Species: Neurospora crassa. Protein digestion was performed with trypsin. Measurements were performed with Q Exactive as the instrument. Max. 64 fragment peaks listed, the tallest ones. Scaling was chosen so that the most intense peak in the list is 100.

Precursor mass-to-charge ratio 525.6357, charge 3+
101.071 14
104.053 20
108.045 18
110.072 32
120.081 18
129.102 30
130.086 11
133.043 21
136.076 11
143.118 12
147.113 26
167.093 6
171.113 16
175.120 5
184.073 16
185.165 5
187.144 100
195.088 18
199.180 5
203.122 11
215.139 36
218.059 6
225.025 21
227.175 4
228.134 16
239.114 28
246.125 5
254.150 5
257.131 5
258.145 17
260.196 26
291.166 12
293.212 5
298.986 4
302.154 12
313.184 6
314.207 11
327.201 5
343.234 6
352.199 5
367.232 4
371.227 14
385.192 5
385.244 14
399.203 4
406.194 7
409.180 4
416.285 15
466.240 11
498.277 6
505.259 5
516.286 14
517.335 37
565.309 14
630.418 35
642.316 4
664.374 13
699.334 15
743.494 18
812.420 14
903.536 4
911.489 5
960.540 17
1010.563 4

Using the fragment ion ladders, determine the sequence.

The neutral mass of the precursor (m/z 525.6357, 3+) is 1573.885 Da.

y series from the C-terminal end, starting value H2O + H+ (19.018):
y1 147.113: +128.095 = K
y2 260.196: +113.083 = L/I
y ion 416.285: +156.089 = a gap that may be R, or G + V (this step gives no order)
y ion 517.335: +101.050 = T
y ion 630.418: +113.083 = L/I
y ion 743.494: +113.076 = L/I
y ion 903.536: +160.042 = C(+57.02)
y ion 960.540: +57.004 = G
Taking the last y ion from MH+ leaves 614.35 = a gap, not read here

Beginning at a proton (1.007), read the b ions from the N-terminus:
b2 215.139: +214.132 = a gap that may be L/I + T (this step gives no order)
b3 314.207: +99.068 = V
b4 385.244: +71.037 = A
b5 516.286: +131.042 = M

Between the cleavages of b 516.286 and y 960.540, by the precursor mass: 99.07 = V

Putting the steps together: [214.132 Da]VAMVGC[Carbamidomethyl]LLT[156.089 Da]LK. This is not a full sequence. L = Leu or Ile.

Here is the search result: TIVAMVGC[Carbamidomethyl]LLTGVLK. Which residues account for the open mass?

Gap 214.132 -> TI (214.132)
Gap 156.089 -> GV (156.090)
Whole peptide: calculated 1573.894 Da, measured 1573.885.

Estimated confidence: 0.99
Ions assigned: a2+ 187.144; y5+ 517.335; b2+ 215.139; y6+ 630.418; y1-H2O+ 129.102; y1+ 147.113; y2+ 260.196; imm. C(cam) 133.043; imm. M 104.053; y7+ 743.494; internal-TGV 258.145; y9+ 960.540; internal-VA 171.113; y4+ 416.285; b4+ 385.244; b5+ 516.286; internal-LTGV 371.227; internal-VA-CO 143.118; internal-VAM 302.154; y1-NH3+ 130.086; b3+ 314.207; internal-GC[Carbamidomethyl] 218.059; b5-H2O+ 498.277; internal-LL-CO 199.180; y8+ 903.536; b4-H2O+ 367.232; internal-LL 227.175